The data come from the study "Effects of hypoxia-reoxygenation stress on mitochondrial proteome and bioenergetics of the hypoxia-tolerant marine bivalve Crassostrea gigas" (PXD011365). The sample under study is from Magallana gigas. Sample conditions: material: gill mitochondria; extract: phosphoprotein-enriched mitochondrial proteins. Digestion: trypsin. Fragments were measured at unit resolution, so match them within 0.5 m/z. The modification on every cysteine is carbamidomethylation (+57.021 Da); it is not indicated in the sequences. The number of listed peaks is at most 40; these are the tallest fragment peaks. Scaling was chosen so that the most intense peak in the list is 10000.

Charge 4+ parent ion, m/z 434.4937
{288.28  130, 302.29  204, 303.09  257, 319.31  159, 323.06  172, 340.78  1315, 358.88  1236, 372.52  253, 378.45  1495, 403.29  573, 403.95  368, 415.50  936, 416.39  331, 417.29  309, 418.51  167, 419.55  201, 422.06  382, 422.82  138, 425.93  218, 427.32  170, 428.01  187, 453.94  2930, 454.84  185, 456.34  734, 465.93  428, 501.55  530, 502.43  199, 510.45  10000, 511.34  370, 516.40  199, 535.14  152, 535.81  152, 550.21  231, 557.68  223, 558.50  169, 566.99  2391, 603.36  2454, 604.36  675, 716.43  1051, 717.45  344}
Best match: RLDAFIITPEEFKR 0.90
Theoretical neutral mass: 1733.9465 Da; Bonds covered: 5 of 13; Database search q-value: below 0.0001
Peak annotations:
510.45,y8^2
453.94,y7^2
603.36,b5
566.99,y9^2
378.45,y9^3
340.78,y8^3
358.88,b6^2
716.43,b6
415.50,b7^2
456.34,b4
604.36,b5 13C
403.29,y6^2
465.93,b8^2
717.45,b6 13C
302.29,b5^2